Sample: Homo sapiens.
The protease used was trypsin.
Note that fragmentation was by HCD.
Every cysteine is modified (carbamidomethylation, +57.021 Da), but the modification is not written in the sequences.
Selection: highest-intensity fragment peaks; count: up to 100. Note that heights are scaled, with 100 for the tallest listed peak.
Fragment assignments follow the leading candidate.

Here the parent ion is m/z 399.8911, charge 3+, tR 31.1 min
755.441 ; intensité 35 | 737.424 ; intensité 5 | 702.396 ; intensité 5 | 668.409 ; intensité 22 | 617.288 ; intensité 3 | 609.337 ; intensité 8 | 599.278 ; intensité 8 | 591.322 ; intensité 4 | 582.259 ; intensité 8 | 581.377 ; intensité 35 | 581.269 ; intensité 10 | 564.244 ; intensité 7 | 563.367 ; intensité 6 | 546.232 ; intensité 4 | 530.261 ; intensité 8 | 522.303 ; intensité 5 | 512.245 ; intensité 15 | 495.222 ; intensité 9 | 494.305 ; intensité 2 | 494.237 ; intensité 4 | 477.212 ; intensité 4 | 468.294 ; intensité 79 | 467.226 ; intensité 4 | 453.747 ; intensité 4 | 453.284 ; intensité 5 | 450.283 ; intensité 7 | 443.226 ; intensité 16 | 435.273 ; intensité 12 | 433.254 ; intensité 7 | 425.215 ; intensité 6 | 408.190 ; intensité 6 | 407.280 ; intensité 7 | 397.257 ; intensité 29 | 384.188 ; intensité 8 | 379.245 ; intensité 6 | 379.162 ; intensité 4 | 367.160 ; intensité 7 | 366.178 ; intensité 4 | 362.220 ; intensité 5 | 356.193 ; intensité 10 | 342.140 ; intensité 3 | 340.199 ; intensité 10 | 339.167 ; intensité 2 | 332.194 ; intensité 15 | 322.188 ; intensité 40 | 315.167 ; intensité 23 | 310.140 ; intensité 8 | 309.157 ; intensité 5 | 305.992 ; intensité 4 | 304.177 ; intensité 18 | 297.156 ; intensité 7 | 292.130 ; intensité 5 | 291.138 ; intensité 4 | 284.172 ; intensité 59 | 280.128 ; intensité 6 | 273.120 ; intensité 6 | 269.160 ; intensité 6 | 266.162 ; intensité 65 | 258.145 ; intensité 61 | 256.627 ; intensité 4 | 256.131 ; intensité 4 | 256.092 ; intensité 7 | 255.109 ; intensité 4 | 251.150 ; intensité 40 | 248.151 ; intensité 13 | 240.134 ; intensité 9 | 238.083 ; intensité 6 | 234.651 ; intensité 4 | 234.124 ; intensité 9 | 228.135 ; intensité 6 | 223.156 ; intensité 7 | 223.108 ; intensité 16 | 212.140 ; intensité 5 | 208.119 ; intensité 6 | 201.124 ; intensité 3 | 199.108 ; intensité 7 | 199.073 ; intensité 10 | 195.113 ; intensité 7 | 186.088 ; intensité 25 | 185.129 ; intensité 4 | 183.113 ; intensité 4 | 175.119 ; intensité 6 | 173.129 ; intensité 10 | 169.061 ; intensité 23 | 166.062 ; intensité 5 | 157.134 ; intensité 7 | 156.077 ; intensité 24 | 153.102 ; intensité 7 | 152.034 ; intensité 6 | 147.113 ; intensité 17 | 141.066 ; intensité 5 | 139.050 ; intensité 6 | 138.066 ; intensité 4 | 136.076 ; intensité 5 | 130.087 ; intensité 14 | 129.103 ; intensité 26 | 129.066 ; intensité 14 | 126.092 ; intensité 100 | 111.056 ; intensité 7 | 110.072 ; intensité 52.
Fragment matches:
147.113	y1 +K
284.172	y2 +H
397.257	y3 +L
468.294	y4 +A
234.651	y4 2+
581.377	y5 +L
668.409	y6 +S
755.441	y7 +S
258.145	b2 +(ac)-SK
315.167	b3 +G
443.226	b4 +Q
530.261	b5 +S
617.288	b6 +S
129.103	y1-H2O
130.087	y1-NH3
266.162	y2-H2O
379.245	y3-H2O
450.283	y4-H2O
240.134	b2-H2O
297.156	b3-H2O
425.215	b4-H2O
512.245	b5-H2O
256.627	b5-H2O 2+
599.278	b6-H2O
255.109	int GQS-H2O
273.120	int GQS
322.188	int ALH
435.273	int LALH
110.072	immonium H
Candidate: (ac)-SKGQSSLALHK, confident, 99%
Modifications: acetylation on the N-terminus
Chemical formula: C51H88N16O17
Error: +0.1 ppm
Matched intensity: 51%
Bond coverage: 9 of 10
From protein: Ras-related protein Ral-B (RALB, P11234)
Position in protein: 6-16
Taxon: Homo sapiens